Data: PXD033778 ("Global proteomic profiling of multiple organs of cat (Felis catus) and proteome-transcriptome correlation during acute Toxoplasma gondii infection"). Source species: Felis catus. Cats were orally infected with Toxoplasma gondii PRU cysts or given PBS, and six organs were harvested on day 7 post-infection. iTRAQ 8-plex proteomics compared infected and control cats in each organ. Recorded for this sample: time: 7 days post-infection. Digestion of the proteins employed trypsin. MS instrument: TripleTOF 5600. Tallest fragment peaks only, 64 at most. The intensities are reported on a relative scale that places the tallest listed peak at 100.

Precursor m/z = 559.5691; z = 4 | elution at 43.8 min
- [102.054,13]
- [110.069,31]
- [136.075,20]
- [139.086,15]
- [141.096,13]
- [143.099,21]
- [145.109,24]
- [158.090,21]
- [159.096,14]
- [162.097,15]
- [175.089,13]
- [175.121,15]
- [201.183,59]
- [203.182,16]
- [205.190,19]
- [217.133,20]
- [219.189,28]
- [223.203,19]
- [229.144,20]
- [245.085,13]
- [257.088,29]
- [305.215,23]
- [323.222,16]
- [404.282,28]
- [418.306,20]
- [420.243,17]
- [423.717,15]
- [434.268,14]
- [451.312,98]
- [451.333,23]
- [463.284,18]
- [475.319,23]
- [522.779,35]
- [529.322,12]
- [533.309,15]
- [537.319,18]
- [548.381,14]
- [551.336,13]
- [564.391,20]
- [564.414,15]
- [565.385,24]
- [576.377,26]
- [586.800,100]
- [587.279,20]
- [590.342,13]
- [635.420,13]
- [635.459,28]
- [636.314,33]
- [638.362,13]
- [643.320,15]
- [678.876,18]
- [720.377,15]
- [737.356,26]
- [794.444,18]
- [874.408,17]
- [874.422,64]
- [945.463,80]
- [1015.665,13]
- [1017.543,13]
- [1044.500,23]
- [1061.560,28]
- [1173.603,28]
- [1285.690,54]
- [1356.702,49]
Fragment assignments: 451.312 = y1+; 564.391 = y2+; 636.314 = b3+; 737.356 = b4+; 874.422 = b5+; 945.463 = b6+; 586.800 = b8++; 1285.690 = b9+; 1356.702 = b10+; 102.054 = imm E; 110.069 = imm H; 305.215 = intact tag
Proposed peptides:
- [iTRAQ8plex]-ESDTHAVQIALMALK[iTRAQ8plex] (prob. 99%)
Modifications: an iTRAQ 8-plex tag on the N-terminus and an iTRAQ 8-plex tag on K15; Molecular formula: C84[13C]14H167N25[15N]2O29S; Calculated mass: 2234.2554 Da; Precursor error: -3.6 ppm; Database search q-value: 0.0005; Protein's organism: Felis catus; Neutral mass: 2234.247 Da